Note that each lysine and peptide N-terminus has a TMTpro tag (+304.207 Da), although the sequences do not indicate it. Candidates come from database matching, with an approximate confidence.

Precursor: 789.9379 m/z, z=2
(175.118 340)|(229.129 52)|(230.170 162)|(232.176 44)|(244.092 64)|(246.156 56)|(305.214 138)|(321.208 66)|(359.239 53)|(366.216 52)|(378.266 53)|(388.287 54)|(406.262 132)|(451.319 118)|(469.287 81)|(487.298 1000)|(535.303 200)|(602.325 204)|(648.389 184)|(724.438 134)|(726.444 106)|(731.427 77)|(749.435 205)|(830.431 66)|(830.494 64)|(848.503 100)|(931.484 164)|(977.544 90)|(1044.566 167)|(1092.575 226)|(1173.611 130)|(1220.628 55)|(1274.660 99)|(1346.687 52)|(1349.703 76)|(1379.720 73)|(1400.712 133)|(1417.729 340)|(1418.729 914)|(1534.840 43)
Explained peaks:
  175.118 y1+
  229.129 y2-NH3+
  244.092 internal DQ
  246.156 y2+
  305.214 tag ion
  359.239 y3+
  378.266 a1+
  406.262 b1+
  469.287 y4-H2O+
  487.298 y4+
  535.303 b2+
  602.325 y5+
  648.389 b3+
  731.427 b4-H2O+
  749.435 b4+
  830.431 y7+
  830.494 b5-H2O+
  848.503 b5+
  931.484 y8+
  977.544 b6+
  1044.566 y9+
  1092.575 b7+
  1173.611 y10+
  1220.628 b8+
Hits: {"TEITVEDQLAR": "confident"}
Mods: only the fixed ones | Elemental formula: C61[13C]7H116N16[15N]2O24 | Calculated mass: 1577.8585 Da | Precursor error: +1.7 ppm | Cleavages seen: 10 of 10 | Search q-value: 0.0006 | Protein's organism: Mus musculus | Precursor neutral mass: 1577.861 Da | Residues the ladder does not order: none

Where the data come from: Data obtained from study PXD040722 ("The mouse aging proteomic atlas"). The material is from Mus musculus. The sample: strain: C57BL/6J; genotype: wild type; mixed in run: ages 6, 15, 24 and 30 months. Cleavage enzyme: trypsin. Measured on Orbitrap Fusion Lumos.